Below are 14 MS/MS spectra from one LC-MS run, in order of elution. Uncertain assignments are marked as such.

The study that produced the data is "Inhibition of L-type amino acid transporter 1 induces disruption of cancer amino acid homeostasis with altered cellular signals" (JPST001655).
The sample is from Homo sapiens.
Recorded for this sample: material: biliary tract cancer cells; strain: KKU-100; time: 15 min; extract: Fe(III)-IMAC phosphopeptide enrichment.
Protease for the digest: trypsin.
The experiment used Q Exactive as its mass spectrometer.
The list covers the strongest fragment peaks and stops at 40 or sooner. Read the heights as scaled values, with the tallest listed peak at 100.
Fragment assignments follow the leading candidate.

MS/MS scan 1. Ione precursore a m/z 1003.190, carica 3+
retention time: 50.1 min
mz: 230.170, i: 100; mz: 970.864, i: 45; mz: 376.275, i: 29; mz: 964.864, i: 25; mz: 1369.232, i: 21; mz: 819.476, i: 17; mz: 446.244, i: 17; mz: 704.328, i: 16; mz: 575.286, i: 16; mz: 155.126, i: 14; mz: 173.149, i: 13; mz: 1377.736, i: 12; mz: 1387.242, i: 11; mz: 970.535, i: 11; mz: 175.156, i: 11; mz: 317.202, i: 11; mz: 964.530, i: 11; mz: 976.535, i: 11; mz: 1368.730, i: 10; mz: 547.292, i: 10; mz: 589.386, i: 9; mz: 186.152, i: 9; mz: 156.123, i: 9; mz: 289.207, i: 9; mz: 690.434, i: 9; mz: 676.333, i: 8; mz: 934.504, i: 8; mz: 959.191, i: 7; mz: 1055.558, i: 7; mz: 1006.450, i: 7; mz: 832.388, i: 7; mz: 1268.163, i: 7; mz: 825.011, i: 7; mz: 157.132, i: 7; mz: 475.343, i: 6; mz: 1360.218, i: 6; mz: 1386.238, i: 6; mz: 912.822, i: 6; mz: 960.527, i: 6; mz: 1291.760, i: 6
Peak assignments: [(230.170, "whole tag"), (289.207, "a1"), (317.202, "b1"), (376.275, "y1"), (446.244, "b2"), (475.343, "y2"), (547.292, "a3"), (575.286, "b3"), (589.386, "y3"), (676.333, "a4"), (690.434, "y4"), (704.328, "b4"), (819.476, "y5"), (825.011, "y8^2"), (832.388, "b5"), (934.504, "y6"), (970.535, "parent-H3PO4^3"), (1006.450, "b7"), (1291.760, "y7")]
Proposed peptides:
- (+229.16)-SEEEQSSSS(+79.97)VK(+229.16)K(+229.16)DETNVK(+229.16) 45%
- (+229.16)-SEEEQSSS(+79.97)SVK(+229.16)K(+229.16)DETNVK(+229.16) 40%
- (+229.16)-SEEEQS(+79.97)SSSVK(+229.16)K(+229.16)DETNVK(+229.16) 5%
The site of the modification is ambiguous.
Protein: Heterogeneous nuclear ribonucleoproteins C1/C2 (HNRNPC, P07910); Protein positions: 233-250; Observed mass: 3006.548 Da

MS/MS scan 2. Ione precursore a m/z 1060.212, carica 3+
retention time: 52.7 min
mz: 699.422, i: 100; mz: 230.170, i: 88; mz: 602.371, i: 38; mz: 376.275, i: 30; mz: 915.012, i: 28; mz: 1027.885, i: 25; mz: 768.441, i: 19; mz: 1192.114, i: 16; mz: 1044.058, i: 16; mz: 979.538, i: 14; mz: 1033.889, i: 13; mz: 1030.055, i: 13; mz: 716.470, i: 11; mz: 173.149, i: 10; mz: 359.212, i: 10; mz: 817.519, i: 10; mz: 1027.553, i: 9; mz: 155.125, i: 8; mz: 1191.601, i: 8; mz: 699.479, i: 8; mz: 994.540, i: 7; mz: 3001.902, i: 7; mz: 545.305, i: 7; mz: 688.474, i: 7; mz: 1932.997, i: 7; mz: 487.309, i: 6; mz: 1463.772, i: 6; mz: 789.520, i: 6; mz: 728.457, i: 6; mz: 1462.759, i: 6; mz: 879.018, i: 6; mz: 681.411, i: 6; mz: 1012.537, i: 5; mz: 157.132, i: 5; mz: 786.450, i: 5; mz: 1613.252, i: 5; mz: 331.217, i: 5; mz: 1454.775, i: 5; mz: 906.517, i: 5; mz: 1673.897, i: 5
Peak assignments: [(230.170, "whole tag"), (331.217, "a1"), (359.212, "b1"), (376.275, "y1"), (487.309, "y2-H2O"), (602.371, "y3"), (681.411, "y4-H2O"), (688.474, "a2"), (699.422, "y4"), (716.470, "b2"), (728.457, "b7^2"), (768.441, "y5-H3PO4"), (789.520, "a3"), (817.519, "b3"), (915.012, "b10^2"), (979.538, "b11^2"), (994.540, "y7-H3PO4"), (1027.553, "parent-H3PO4^3"), (1027.885, "parent-H3PO4^3 M+1"), (1044.058, "b12^2")]
Proposed peptides:
- (+229.16)-EK(+229.16)TPSPK(+229.16)EEDEEPES(+79.97)PPEK(+229.16) 99%
Chemical formula: C124[13C]16H225N26[15N]4O50P; Share of listed intensity explained: 75%; Protein: Nuclear ubiquitous casein and cyclin-dependent kinase substrate 1 (NUCKS1, Q9H1E3); Protein positions: 200-218; Observed mass: 3177.614 Da

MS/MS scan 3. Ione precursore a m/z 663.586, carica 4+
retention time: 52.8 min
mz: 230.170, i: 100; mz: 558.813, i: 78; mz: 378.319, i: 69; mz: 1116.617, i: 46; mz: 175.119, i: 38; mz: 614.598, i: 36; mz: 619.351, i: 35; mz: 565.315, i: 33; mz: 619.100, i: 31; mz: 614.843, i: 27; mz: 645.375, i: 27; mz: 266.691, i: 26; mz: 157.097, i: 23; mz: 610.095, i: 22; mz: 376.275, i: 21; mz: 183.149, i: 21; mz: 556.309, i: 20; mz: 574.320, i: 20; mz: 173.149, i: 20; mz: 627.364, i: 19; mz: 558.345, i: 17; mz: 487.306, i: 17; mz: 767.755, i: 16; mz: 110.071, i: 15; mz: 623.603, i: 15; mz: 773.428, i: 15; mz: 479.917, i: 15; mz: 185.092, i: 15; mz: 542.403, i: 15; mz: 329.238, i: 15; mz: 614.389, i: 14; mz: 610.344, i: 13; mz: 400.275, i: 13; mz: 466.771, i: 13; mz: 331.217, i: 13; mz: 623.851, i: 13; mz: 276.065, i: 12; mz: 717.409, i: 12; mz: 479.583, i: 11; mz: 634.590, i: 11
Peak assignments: [(230.170, "whole tag"), (266.691, "y2^2"), (331.217, "b1"), (376.275, "y1"), (466.771, "y6^2"), (558.813, "y8^2"), (717.409, "y4-NH3"), (1116.617, "y8")]
Proposed peptides:
- (+229.16)-TS(+79.97)SK(+229.16)ESS(+79.97)PIPSPTSDRK(+229.16) 25%
- (+229.16)-TSS(+79.97)K(+229.16)ESS(+79.97)PIPSPTSDRK(+229.16) 20%
- (+229.16)-TSSK(+229.16)ES(+79.97)S(+79.97)PIPSPTSDRK(+229.16) 20%
- (+229.16)-TS(+79.97)SK(+229.16)ES(+79.97)SPIPSPTSDRK(+229.16) 5%
The site of the modification is ambiguous.
Observed mass: 2650.315 Da

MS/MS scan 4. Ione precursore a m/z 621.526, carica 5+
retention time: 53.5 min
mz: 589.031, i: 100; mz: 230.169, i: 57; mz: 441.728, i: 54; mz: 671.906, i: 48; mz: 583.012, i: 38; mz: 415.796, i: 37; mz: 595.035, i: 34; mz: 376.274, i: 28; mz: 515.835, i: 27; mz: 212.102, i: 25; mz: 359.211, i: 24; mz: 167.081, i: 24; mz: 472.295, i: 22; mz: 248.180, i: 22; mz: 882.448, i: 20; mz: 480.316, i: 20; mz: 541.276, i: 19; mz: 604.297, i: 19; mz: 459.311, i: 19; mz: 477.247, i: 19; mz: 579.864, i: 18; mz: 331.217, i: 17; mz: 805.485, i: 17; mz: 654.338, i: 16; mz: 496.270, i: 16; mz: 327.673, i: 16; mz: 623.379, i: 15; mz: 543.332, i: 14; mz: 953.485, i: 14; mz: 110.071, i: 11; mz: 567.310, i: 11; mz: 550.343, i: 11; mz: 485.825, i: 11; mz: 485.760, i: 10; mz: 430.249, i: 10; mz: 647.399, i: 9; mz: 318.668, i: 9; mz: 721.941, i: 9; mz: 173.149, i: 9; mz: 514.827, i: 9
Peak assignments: [(110.071, "immonium H"), (212.102, "internal-PN"), (230.169, "whole tag"), (318.668, "b4-H2O^2"), (327.673, "b4^2"), (331.217, "a1"), (359.211, "b1"), (376.274, "y1"), (415.796, "y3^2"), (441.728, "b6^2"), (477.247, "b7^2"), (485.825, "y5-H3PO4^2"), (496.270, "b2"), (541.276, "b8^2"), (567.310, "b3"), (579.864, "y7-H3PO4^2"), (604.297, "b10-H2O^2"), (623.379, "y8-H3PO4^2"), (654.338, "b4"), (671.906, "y9-H3PO4^2"), (882.448, "b6"), (953.485, "b7")]
Proposed peptides:
- (+229.16)-EHASIDAQSGAGVPNPSTSAS(+79.97)PK(+229.16)K(+229.16) 60%
- (+229.16)-EHASIDAQSGAGVPNPSTS(+79.97)ASPK(+229.16)K(+229.16) 20%
- (+229.16)-EHASIDAQSGAGVPNPST(+79.97)SASPK(+229.16)K(+229.16) 15%
The site of the modification is ambiguous.
Protein: NAD-dependent protein deacetylase sirtuin-2 (SIRT2, Q8IXJ6); Protein positions: 348-371; Observed mass: 3102.594 Da

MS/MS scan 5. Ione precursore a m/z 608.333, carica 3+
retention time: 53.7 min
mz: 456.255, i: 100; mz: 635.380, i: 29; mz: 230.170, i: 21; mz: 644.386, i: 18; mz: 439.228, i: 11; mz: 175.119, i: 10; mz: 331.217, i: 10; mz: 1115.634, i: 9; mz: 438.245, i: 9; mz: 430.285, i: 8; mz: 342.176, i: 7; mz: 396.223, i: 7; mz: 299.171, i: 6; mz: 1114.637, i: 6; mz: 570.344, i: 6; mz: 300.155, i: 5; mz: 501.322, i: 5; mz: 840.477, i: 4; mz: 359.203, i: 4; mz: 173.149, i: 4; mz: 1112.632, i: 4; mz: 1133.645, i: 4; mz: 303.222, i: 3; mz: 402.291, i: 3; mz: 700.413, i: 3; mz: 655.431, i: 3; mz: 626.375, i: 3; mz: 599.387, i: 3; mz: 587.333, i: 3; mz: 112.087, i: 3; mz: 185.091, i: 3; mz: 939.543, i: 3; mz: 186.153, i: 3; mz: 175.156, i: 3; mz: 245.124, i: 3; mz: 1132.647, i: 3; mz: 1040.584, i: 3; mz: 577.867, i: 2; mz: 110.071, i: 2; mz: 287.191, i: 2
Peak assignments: [(112.087, "immonium R-NH3"), (175.119, "y1"), (185.091, "internal-PS"), (230.170, "whole tag"), (245.124, "y2-NH3"), (303.222, "a1"), (331.217, "b1"), (342.176, "y3-NH3"), (359.203, "y3"), (402.291, "a2"), (430.285, "b2"), (438.245, "y4-H2O"), (439.228, "y4-NH3"), (456.255, "y4"), (501.322, "b3"), (570.344, "b4-H3PO4"), (577.867, "b7-H3PO4^2"), (587.333, "internal-K(+229.16)ND"), (635.380, "b8-H3PO4^2"), (700.413, "internal-IK(+229.16)ND")]
Proposed peptides:
- (+229.16)-TVAS(+79.97)IK(+229.16)NDPPSR 99%
Chemical formula: C70[13C]8H134N19[15N]2O26P; Share of listed intensity explained: 72%; Protein: Kinesin-like protein KIF2A (KIF2A, O00139); Protein positions: 97-108; Observed mass: 1821.977 Da

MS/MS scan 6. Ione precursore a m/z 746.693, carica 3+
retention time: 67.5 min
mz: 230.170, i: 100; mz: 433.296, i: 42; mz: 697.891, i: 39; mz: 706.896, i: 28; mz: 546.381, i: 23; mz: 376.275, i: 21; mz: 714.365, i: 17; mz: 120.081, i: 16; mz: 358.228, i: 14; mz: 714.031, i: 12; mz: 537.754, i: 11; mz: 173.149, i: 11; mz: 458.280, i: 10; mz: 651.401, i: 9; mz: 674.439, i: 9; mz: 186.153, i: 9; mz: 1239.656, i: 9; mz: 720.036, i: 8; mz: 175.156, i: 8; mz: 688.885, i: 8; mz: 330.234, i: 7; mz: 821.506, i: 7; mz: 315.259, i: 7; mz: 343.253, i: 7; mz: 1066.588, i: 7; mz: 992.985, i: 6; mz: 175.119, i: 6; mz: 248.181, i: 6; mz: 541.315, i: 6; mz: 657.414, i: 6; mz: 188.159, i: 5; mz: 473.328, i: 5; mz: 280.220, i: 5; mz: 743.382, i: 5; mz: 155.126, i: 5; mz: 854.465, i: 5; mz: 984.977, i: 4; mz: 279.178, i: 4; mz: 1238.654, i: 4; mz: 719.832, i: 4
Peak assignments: [(120.081, "immonium F"), (230.170, "whole tag"), (330.234, "a1"), (358.228, "b1"), (376.275, "y1"), (433.296, "y2"), (537.754, "b8-H3PO4^2"), (546.381, "y3"), (657.414, "y4-NH3"), (674.439, "y4"), (714.031, "parent-H3PO4^3"), (714.365, "parent-H3PO4^3 M+1"), (821.506, "y5"), (1066.588, "y7")]
Proposed peptides:
- (+229.16)-QS(+79.97)SSSRDDNMFQIGK(+229.16) 35%
- (+229.16)-QSS(+79.97)SSRDDNMFQIGK(+229.16) 25%
- (+229.16)-QSSSS(+79.97)RDDNMFQIGK(+229.16) 20%
- (+229.16)-QSSS(+79.97)SRDDNMFQIGK(+229.16) 20%
The site of the modification is ambiguous.
Protein: Activated RNA polymerase II transcriptional coactivator p15 (SUB1, P53999); Protein positions: 54-68; Observed mass: 2237.057 Da

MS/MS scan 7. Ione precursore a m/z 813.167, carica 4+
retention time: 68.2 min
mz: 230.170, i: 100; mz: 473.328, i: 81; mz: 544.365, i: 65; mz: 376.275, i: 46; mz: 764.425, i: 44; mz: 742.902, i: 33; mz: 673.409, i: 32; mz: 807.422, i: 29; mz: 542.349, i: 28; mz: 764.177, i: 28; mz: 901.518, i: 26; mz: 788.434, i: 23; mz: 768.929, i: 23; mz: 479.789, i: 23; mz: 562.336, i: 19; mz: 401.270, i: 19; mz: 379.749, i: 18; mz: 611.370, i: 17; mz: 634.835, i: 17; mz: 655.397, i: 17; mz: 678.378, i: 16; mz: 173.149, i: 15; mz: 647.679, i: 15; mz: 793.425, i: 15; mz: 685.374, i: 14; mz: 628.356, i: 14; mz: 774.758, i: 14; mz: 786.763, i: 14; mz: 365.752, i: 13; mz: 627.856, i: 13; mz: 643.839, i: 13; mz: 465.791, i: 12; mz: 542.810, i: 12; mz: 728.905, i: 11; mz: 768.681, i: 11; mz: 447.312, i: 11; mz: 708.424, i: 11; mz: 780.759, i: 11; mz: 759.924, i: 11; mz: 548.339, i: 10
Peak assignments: [(230.170, "whole tag"), (376.275, "y1"), (379.749, "b3^2"), (447.312, "y2"), (479.789, "b5^2"), (542.810, "b7-H3PO4^2"), (544.365, "y3"), (548.339, "y8-H2O^2"), (655.397, "y4-H2O"), (673.409, "y4"), (788.434, "y5"), (901.518, "y6")]
Proposed peptides:
- (+229.16)-K(+229.16)GNAEGS(+79.97)S(+79.97)DEEGK(+229.16)LVIDEPAK(+229.16) 90%
Chemical formula: C122[13C]16H231N29[15N]4O51P2; Share of listed intensity explained: 41%; Protein: Hepatoma-derived growth factor (HDGF, P51858); Protein positions: 126-146; Observed mass: 3248.639 Da

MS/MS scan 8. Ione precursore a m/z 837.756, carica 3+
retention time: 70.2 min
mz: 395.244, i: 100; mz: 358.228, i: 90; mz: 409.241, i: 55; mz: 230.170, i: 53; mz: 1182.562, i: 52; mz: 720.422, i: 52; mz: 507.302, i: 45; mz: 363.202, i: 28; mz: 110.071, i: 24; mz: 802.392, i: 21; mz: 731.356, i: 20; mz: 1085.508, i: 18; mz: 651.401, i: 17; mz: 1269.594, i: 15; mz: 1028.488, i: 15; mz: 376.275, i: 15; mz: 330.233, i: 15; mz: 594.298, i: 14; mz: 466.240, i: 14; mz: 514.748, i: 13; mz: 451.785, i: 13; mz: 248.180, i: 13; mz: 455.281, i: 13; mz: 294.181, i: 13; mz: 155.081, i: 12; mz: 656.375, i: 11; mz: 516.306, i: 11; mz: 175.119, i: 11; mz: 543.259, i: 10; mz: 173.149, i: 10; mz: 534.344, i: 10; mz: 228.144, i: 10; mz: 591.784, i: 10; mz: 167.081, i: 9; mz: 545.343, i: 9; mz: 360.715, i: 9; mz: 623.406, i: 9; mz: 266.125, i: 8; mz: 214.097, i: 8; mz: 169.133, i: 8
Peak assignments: [(110.071, "immonium H"), (155.081, "internal-PG"), (175.119, "y1"), (230.170, "whole tag"), (266.125, "internal-HQ"), (294.181, "internal-PPV"), (330.233, "a1"), (358.228, "b1"), (455.281, "b2"), (466.240, "y4"), (514.748, "y9^2"), (543.259, "y10^2"), (591.784, "y11^2"), (594.298, "y5"), (623.406, "a4"), (651.401, "b4"), (720.422, "b5-H3PO4"), (731.356, "y6"), (802.392, "y7"), (1028.488, "y9"), (1085.508, "y10"), (1182.562, "y11"), (1269.594, "y12")]
Proposed peptides:
- (+229.16)-QPPVS(+79.97)PLTLSPGPEAHQGFSR 99%
Chemical formula: C106[13C]4H173N29[15N]O35P; Share of listed intensity explained: 59%; Protein: CREB-regulated transcription coactivator 3 (CRTC3, Q6UUV7); Protein positions: 387-407; Observed mass: 2510.246 Da

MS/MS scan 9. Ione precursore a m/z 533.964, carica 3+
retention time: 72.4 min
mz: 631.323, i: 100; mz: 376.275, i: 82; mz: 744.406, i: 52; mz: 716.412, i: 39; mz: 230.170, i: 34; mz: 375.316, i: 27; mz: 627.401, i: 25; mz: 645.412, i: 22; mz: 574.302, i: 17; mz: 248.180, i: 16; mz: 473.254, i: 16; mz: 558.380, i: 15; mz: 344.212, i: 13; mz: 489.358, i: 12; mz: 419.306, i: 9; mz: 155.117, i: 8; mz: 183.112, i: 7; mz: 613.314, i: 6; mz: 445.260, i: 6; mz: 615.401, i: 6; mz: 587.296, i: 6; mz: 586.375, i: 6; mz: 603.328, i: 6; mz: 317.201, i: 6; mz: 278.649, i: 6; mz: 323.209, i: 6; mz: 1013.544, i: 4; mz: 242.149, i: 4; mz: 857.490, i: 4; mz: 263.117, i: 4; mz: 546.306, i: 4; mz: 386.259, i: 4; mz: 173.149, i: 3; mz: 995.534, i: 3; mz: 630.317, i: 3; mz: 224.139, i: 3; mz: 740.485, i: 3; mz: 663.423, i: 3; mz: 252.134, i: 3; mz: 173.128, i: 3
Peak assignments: [(230.170, "whole tag"), (323.209, "y4-H3PO4^2"), (344.212, "b1"), (376.275, "y1"), (445.260, "a2"), (473.254, "b2"), (489.358, "y2"), (546.306, "a3"), (558.380, "y3-H3PO4"), (574.302, "b3"), (603.328, "a4"), (613.314, "b4-H2O"), (631.323, "b4"), (645.412, "y4-H3PO4"), (716.412, "a5"), (744.406, "b5"), (857.490, "b6"), (1013.544, "b8-H3PO4")]
Proposed peptides:
- (+229.16)-NETGLLSS(+79.97)IK(+229.16) 80%
- (+229.16)-NETGLLS(+79.97)SIK(+229.16) 15%
The site of the modification is ambiguous.
Protein: CTD small phosphatase-like protein 2 (CTDSPL2, Q05D32); Protein positions: 44-53; Observed mass: 1598.870 Da

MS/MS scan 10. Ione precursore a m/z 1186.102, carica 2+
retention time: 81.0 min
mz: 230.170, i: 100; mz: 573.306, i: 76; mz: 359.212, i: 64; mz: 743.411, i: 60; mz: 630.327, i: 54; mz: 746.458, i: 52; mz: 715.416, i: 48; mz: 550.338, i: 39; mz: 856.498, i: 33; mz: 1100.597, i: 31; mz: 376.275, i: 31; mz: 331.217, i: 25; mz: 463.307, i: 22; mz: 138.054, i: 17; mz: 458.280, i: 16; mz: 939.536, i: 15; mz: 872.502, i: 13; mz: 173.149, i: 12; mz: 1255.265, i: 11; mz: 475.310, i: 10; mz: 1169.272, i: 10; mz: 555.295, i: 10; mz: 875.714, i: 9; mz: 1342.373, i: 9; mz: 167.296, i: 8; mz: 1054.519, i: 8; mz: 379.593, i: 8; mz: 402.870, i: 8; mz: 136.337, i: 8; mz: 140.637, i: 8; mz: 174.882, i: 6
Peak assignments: [(230.170, "whole tag"), (331.217, "a1"), (359.212, "b1"), (376.275, "y1"), (458.280, "b2"), (463.307, "y2"), (550.338, "y3"), (555.295, "b3-H2O"), (573.306, "b3"), (630.327, "b4"), (715.416, "a5"), (743.411, "b5"), (746.458, "y5"), (856.498, "b6"), (872.502, "y7-H3PO4"), (939.536, "b7-H2O"), (1100.597, "y9-H3PO4")]
Proposed peptides:
- (+229.16)-EVDGLLTSEPMGS(+79.97)PVSSK(+229.16) 99%
Chemical formula: C93[13C]8H170N21[15N]2O37PS; Share of listed intensity explained: 84%; Protein: Ataxin-2-like protein (ATXN2L, Q8WWM7); Protein positions: 582-599; Observed mass: 2370.189 Da

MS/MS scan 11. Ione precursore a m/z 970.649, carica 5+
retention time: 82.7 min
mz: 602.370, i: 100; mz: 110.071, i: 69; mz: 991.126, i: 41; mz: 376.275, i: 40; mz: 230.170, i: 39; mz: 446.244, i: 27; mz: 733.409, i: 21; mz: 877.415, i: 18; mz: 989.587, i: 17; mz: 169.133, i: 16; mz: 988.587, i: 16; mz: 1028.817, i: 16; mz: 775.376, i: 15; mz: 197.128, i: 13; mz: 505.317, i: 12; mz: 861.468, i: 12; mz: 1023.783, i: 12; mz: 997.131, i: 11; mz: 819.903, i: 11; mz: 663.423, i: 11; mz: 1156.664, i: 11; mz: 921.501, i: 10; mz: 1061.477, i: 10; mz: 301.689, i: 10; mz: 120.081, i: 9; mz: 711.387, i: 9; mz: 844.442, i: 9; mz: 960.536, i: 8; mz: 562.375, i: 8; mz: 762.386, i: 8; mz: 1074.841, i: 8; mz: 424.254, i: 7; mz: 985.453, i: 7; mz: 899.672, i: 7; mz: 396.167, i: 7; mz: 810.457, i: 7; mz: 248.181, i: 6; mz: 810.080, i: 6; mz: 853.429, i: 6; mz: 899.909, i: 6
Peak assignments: [(110.071, "immonium H"), (120.081, "immonium F"), (169.133, "internal-PV-CO"), (197.128, "internal-PV"), (230.170, "whole tag"), (301.689, "y3^2"), (376.275, "y1"), (424.254, "internal-PVVQ"), (505.317, "y2"), (602.370, "y3"), (733.409, "y4"), (762.386, "b10^2"), (775.376, "b6"), (819.903, "b11^2"), (844.442, "y5-NH3"), (861.468, "y5"), (877.415, "b12^2"), (960.536, "y6"), (985.453, "b14-H2O^2"), (1156.664, "y8")]
Proposed peptides:
- (+229.16)-ANTSGDFEK(+229.16)DDDAYK(+229.16)T(+79.97)EDS(+79.97)DDIHFEPVVQMPEK(+229.16) 45%
- (+229.16)-ANTSGDFEK(+229.16)DDDAY(+79.97)K(+229.16)TEDS(+79.97)DDIHFEPVVQMPEK(+229.16) 25%
- (+229.16)-ANTSGDFEK(+229.16)DDDAY(+79.97)K(+229.16)T(+79.97)EDSDDIHFEPVVQMPEK(+229.16) 15%
The site of the modification is ambiguous.
Observed mass: 4848.209 Da

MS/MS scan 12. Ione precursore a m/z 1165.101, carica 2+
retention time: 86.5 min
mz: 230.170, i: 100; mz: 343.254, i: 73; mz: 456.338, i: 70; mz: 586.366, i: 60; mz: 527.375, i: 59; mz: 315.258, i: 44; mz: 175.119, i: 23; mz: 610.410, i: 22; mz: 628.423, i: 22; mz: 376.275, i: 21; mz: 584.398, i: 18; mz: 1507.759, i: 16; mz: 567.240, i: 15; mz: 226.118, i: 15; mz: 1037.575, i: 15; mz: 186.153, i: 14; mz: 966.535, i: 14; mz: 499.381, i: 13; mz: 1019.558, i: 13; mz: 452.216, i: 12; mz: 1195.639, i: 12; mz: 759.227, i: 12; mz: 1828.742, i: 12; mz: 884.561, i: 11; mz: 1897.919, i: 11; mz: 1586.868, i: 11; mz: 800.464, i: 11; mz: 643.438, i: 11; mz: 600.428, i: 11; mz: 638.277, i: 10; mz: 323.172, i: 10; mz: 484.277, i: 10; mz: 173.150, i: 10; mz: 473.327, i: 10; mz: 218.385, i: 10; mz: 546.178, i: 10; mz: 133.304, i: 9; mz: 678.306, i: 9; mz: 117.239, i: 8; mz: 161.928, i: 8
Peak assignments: [(175.119, "y1"), (226.118, "internal-PQ"), (230.170, "whole tag"), (315.258, "a1"), (323.172, "internal-PPQ"), (343.254, "b1"), (452.216, "internal-PPQE"), (456.338, "b2"), (499.381, "a3"), (527.375, "b3"), (567.240, "internal-PPQED"), (586.366, "y5"), (600.428, "a4"), (610.410, "b4-H2O"), (628.423, "b4"), (638.277, "internal-PPQEDA"), (800.464, "y7"), (966.535, "y9-H3PO4"), (1037.575, "y10-H3PO4")]
Proposed peptides:
- (+229.16)-ILATPPQEDAPS(+79.97)VDIANIR 99%
Chemical formula: C96[13C]4H167N25[15N]O35P; Share of listed intensity explained: 71%; Protein: Transketolase (TKT, P29401); Protein positions: 284-302; Observed mass: 2328.187 Da

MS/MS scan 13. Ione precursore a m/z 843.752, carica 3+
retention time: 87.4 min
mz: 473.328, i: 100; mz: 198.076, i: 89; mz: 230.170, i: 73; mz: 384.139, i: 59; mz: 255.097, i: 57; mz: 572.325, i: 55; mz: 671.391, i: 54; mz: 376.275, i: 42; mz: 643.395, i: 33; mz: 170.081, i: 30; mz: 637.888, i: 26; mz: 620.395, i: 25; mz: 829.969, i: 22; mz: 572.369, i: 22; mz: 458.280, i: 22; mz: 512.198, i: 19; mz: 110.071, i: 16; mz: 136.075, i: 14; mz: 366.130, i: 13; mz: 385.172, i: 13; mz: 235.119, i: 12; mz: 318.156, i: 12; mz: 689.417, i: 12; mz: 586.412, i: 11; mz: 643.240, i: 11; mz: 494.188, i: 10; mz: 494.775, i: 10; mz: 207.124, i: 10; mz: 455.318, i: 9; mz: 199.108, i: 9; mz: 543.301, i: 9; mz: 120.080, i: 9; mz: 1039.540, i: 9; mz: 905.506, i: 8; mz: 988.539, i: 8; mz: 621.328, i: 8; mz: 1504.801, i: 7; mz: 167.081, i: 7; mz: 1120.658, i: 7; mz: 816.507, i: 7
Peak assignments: [(110.071, "immonium H"), (136.075, "immonium Y"), (230.170, "whole tag"), (376.275, "y1"), (455.318, "y2-H2O"), (458.280, "b2"), (473.328, "y2"), (494.775, "b7-H3PO4^2"), (543.301, "b8-H3PO4^2"), (572.325, "b3"), (586.412, "y3"), (643.395, "a4"), (671.391, "b4"), (816.507, "y5"), (905.506, "b6"), (988.539, "b7-H3PO4")]
Proposed peptides:
- (+229.16)-LDNVPHT(+79.97)PSS(+79.97)YIETLPK(+229.16) 35%
- (+229.16)-LDNVPHT(+79.97)PSSY(+79.97)IETLPK(+229.16) 30%
- (+229.16)-LDNVPHT(+79.97)PS(+79.97)SYIETLPK(+229.16) 25%
- (+229.16)-LDNVPHT(+79.97)PSSYIET(+79.97)LPK(+229.16) 10%
The site of the modification is ambiguous.
Protein: Nucleosome assembly protein 1-like 4 (NAP1L4, Q99733); Protein positions: 45-61; Observed mass: 2528.234 Da

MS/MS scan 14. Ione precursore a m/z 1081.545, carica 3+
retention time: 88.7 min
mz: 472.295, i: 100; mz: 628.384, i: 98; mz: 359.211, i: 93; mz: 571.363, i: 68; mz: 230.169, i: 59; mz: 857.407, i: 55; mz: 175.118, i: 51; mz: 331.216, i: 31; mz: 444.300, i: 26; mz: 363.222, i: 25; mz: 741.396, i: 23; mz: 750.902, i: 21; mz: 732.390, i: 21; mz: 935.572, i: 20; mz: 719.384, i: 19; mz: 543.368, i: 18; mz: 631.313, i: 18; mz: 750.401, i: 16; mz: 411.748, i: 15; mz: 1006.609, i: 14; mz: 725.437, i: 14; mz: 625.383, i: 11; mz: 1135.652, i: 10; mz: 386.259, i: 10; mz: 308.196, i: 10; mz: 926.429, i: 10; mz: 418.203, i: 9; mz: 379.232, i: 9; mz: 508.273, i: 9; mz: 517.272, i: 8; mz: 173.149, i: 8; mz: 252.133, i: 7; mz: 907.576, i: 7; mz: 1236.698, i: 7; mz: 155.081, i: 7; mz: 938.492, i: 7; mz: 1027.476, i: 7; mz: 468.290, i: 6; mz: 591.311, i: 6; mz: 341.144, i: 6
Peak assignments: [(155.081, "internal-GP"), (175.118, "y1"), (230.169, "whole tag"), (252.133, "internal-GPP"), (308.196, "internal-PPL"), (331.216, "a1"), (341.144, "internal-PEN"), (359.211, "b1"), (379.232, "internal-PPLA"), (418.203, "y3"), (444.300, "a2"), (472.295, "b2"), (508.273, "internal-PPLAE"), (517.272, "y4"), (543.368, "a3"), (571.363, "b3"), (628.384, "b4"), (631.313, "y5"), (725.437, "b5"), (741.396, "y11-H3PO4^2"), (857.407, "y7"), (907.576, "a7"), (926.429, "y8-H3PO4"), (935.572, "b7"), (1006.609, "b8"), (1027.476, "y9-H3PO4"), (1135.652, "b9"), (1236.698, "b10")]
Proposed peptides:
- (+229.16)-ELVGPPLAETVFT(+79.97)PK(+229.16)TS(+79.97)PENVQDR 90%
Chemical formula: C132[13C]8H228N32[15N]2O49P2; Share of listed intensity explained: 83%; Protein: E3 SUMO-protein ligase RanBP2 (RANBP2, P49792); Protein positions: 1384-1407; Observed mass: 3241.613 Da